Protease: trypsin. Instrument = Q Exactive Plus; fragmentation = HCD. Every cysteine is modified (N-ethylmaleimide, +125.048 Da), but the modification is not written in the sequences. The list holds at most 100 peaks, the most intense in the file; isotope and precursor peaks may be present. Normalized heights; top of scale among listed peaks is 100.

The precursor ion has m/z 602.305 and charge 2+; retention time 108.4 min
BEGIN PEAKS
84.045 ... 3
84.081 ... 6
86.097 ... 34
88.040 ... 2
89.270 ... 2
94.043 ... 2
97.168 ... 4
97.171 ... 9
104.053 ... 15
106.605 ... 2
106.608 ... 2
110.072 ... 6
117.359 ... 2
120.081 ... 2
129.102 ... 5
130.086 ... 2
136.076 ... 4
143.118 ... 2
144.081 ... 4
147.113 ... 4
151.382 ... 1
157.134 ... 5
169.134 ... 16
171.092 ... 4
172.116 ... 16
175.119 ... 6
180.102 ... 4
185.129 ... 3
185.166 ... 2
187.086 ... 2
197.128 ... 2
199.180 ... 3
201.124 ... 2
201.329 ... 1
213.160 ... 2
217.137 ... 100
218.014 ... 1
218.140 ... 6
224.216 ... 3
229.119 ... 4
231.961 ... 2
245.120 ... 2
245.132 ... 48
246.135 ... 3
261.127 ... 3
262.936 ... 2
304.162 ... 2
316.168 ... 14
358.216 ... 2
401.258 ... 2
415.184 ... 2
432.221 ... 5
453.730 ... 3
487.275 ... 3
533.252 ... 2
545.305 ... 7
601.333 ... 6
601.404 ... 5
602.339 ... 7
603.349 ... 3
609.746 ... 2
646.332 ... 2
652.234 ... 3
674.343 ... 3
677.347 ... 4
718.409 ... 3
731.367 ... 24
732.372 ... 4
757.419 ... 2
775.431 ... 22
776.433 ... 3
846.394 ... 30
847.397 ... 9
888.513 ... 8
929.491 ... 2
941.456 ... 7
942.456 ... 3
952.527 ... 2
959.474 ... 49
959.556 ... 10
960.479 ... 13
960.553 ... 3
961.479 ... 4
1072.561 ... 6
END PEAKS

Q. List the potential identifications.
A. MILDGEIQER (99%)

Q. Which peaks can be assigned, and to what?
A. 217.137 -> a2, 959.474 -> y8, 245.132 -> b2, 86.097 -> imm. L/I, 846.394 -> y7, 731.367 -> y6, 104.053 -> imm. M, 960.479 -> y8+i, 847.397 -> y7+i, 545.305 -> y4, 218.140 -> a2+i, 175.119 -> y1, 1072.561 -> y9, 432.221 -> y3, 229.119 -> int(LD), 732.372 -> y6+i, 961.479 -> y8+2i, 246.135 -> b2+i, 84.045 -> imm. E-18, 674.343 -> y5, 415.184 -> y7-17(2+), 201.124 -> int(LD-28), 88.040 -> imm. D, 358.216 -> b3, 304.162 -> y2
Further peaks fit a co-eluting peptide: LMAIGTQTGALK, 2+, precursor 602.34. Ions: 147.113 -> y1, 316.168 -> b3, 718.409 -> y7, 775.431 -> y8, 888.513 -> y9, 959.556 -> y10